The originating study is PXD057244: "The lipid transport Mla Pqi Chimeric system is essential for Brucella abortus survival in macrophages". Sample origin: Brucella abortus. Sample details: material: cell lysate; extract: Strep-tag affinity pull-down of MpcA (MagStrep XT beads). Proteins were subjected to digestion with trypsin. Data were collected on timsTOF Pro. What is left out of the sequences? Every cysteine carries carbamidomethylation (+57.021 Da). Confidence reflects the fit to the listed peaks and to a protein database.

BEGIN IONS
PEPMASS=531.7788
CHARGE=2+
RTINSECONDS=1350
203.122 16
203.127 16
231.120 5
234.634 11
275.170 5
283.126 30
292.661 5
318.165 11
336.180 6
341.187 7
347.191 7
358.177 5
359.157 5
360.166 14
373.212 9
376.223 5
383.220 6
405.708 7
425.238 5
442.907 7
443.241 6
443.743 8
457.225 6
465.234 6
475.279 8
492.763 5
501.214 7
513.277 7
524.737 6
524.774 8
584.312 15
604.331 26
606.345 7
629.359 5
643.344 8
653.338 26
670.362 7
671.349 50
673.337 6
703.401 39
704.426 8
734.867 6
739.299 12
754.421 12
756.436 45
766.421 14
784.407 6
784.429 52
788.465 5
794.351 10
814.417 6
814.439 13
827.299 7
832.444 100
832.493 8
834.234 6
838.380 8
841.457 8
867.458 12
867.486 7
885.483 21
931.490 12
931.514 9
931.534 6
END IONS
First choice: MVEVEVTGAK
Posterior probability: 0.99
Mods: none
Elemental formula: C45H79N11O16S
Calculated monoisotopic mass: 1061.5427 Da
Precursor error: +0.3 ppm
Protein: Arginine biosynthesis bifunctional protein ArgJ (argJ, Q57AV8)
Residues: 290-299
Neutral mass: 1061.543 Da
Residues whose order the peaks leave open: G8-K10
Annotated peaks:
  275.170 y3
  376.223 y4
  475.279 y5
  604.331 y6
  703.401 y7
  832.444 y8
  931.514 y9
  231.120 b2
  360.166 b3
  814.439 y8-H2O
  203.122 a2